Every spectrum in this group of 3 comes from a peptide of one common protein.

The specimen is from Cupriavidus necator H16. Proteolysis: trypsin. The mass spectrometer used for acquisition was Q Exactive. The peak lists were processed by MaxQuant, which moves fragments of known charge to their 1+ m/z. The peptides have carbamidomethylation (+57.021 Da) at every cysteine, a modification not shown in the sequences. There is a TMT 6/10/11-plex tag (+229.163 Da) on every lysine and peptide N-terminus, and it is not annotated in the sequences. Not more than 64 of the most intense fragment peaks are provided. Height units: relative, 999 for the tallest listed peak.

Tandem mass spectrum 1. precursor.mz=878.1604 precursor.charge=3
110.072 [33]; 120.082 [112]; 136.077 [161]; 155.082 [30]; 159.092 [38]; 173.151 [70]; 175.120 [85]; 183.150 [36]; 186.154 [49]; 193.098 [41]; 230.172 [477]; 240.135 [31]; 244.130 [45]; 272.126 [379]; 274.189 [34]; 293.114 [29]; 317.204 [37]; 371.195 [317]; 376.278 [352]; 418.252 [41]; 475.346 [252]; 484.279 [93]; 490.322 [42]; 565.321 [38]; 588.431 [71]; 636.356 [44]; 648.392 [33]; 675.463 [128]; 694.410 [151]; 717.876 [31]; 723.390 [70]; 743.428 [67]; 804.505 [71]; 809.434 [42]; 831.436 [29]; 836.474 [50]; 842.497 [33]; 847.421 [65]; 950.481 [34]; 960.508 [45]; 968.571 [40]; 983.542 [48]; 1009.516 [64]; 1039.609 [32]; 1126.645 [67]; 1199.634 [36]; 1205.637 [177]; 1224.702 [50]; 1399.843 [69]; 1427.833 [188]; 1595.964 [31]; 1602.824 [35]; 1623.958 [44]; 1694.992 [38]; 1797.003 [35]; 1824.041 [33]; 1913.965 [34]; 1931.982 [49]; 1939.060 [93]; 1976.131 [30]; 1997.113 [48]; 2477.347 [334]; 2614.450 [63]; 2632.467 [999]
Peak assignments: 376.278 y1, 490.322 y2, 694.410 y4, 809.434 y5, 1009.516 y7, 1205.637 y9, 1797.003 y12, 1997.113 y14, 317.204 b1, 418.252 b2, 565.321 b3, 636.356 b4, 723.390 b5, 836.474 b6, 983.542 b7, 1427.833 b9, 1623.958 b11, 1694.992 b12, 1824.041 b13, 1939.060 b14, 1399.843 a9, 1595.964 a11, 2632.467 parent, 120.082 imm F, 230.172 tag ion
Likeliest peptide: STFASLFSKPVAEN[Deamidated]GFNK (secure, 99%)

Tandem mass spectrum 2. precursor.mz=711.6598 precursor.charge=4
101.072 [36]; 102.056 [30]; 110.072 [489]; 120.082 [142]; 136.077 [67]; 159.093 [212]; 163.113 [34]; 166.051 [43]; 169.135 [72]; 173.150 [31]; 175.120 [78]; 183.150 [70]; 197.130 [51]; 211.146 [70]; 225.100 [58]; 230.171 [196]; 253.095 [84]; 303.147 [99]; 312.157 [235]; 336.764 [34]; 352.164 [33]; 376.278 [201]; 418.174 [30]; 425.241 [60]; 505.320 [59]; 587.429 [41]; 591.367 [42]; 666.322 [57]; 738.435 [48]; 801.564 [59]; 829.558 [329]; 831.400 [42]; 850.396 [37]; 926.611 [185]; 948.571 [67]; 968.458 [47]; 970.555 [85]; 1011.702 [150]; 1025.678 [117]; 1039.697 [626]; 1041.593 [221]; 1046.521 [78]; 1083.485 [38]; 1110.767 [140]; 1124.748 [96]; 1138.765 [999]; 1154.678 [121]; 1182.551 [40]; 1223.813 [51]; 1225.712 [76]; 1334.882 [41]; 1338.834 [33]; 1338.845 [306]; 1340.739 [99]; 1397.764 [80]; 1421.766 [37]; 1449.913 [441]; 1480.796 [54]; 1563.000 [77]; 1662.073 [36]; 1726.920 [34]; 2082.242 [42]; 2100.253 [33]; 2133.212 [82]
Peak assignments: 303.147 y2, 418.174 y3, 831.400 y7, 968.458 y8, 1083.485 y9, 1182.551 y10, 587.429 b1, 829.558 b3, 926.611 b4, 1039.697 b5, 1138.765 b6, 1334.882 b8, 1449.913 b9, 1563.000 b10, 1662.073 b11, 2100.253 b15, 2082.242 b15-H2O, 801.564 a3, 1011.702 a5, 1110.767 a6, 169.135 internal VP-CO, 183.150 internal PL-CO, 197.130 internal VP, 211.146 internal PL, 225.100 internal HS, 253.095 internal DH, 312.157 internal PVD, 352.164 internal VDH, 425.241 internal PVDL, 101.072 imm Q, 102.056 imm E, 110.072 imm H, 120.082 imm F, 230.171 tag ion
Likeliest peptide: KIEPLVPVDLVVDHSVQVDHF (secure, 99%)

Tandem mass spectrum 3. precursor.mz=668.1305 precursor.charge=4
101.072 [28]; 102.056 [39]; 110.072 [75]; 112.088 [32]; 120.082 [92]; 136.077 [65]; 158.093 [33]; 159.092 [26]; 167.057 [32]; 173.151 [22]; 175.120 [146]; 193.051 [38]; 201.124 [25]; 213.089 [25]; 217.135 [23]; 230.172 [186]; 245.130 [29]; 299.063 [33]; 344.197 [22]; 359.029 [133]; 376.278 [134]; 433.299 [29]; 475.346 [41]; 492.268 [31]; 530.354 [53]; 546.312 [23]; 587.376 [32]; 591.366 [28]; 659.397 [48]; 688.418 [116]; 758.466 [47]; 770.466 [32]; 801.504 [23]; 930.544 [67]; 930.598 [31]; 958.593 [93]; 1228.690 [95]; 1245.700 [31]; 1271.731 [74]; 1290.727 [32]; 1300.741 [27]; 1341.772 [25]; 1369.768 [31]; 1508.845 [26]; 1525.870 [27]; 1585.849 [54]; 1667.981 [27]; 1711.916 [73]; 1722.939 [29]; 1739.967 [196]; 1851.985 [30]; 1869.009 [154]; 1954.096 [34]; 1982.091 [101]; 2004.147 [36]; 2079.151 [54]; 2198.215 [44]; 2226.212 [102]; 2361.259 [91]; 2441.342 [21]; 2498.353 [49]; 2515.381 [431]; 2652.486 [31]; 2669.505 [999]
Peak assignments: 175.120 y1, 591.366 y5, 688.418 y6, 801.504 y7, 930.544 y8, 1300.741 y11, 1711.916 y15, 958.593 b4, 1369.768 b8, 1525.870 b9, 1739.967 b11, 1869.009 b12, 1982.091 b13, 2079.151 b14, 2226.212 b15, 158.093 y1-NH3, 1508.845 b9-NH3, 1722.939 b11-NH3, 1851.985 b12-NH3, 930.598 a4, 1341.772 a8, 1954.096 a13, 2198.215 a15, 2669.505 parent, 344.197 internal PFV, 102.056 imm E, 112.088 imm R-NH3, 120.082 imm F, 159.092 imm W, 230.172 tag ion
Likeliest peptide: ANWKPNAERVDEIPFVVAR (secure, 99%)

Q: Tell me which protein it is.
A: Aconitate hydratase (acnA, Q0K8F1).

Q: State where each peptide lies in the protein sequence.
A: ANWKPNAERVDEIPFVVAR (68-86), KIEPLVPVDLVVDHSVQVDHF (117-137), STFASLFSKPVAENGFNK (389-406).

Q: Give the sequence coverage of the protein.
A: Residue count: 58 covered of 901 total (6%).